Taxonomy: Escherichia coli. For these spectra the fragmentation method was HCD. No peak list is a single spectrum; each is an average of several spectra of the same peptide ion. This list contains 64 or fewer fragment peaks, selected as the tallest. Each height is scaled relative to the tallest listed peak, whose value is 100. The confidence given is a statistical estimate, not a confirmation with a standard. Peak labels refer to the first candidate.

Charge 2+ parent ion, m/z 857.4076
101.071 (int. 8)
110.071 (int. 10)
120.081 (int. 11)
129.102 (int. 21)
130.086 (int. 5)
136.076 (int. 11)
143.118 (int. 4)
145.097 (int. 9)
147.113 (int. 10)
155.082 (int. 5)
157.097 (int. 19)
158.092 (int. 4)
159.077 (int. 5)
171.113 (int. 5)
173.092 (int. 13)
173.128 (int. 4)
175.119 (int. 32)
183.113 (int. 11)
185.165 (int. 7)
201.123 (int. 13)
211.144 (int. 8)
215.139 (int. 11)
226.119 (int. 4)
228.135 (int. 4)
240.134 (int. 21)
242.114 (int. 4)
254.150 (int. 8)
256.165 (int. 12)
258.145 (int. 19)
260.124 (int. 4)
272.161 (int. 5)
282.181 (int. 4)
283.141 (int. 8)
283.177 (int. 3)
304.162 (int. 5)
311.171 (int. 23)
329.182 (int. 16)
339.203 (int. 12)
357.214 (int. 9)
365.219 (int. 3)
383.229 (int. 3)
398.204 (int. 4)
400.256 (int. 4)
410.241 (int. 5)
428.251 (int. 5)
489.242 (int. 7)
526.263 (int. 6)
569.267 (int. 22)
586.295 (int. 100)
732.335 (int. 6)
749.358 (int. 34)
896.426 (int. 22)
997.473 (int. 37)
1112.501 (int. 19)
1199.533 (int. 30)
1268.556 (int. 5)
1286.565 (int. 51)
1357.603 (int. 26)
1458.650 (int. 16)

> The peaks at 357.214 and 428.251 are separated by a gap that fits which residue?
Measured gap 71.037 versus residue mass 71.037: a match to alanine (A).

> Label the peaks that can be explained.
- y1, 175.119
- y2, 304.162
- y4, 489.242
- y5, 586.295
- y6, 749.358
- y7, 896.426
- y8, 997.473
- y9, 1112.501
- y10, 1199.533
- y11, 1286.565
- y12, 1357.603
- y13, 1458.650
- b2, 157.097
- b3, 256.165
- b4, 357.214
- b5, 428.251
- y1-NH3, 158.092
- y5-NH3, 569.267
- y6-NH3, 732.335
- y11-H2O, 1268.556
- b4-H2O, 339.203
- b5-H2O, 410.241
- a2, 129.102
- a5, 400.256
- int TA-CO, 145.097
- int PG, 155.082
- int AS, 159.077
- int TA, 173.092
- int VT-CO, 173.128
- int VT-H2O, 183.113
- int VT, 201.123
- int GVT-H2O, 240.134
- int TAS-H2O, 242.114
- int VTA-H2O, 254.150
- int GVT, 258.145
- int TAS, 260.124
- int VTA, 272.161
- int PGQ, 283.141
- int GVTA, 329.182
- Imm-Q, 101.071
- Imm-F, 120.081
- Imm-Y, 136.076

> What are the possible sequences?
{"VGVTASSDTFYPGQER": "99%"}

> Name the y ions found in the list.
y1, y2, y4, y5, y6, y7, y8, y9, y10, y11, y12 and y13.

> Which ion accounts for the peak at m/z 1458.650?
Ion: y13. m/z: 1458.650. Corresponds to the last 13 residues (TASSDTFYPGQER), charge 1+.

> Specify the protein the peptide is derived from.
Uridine phosphorylase (udp, P12758), residues 153 to 168.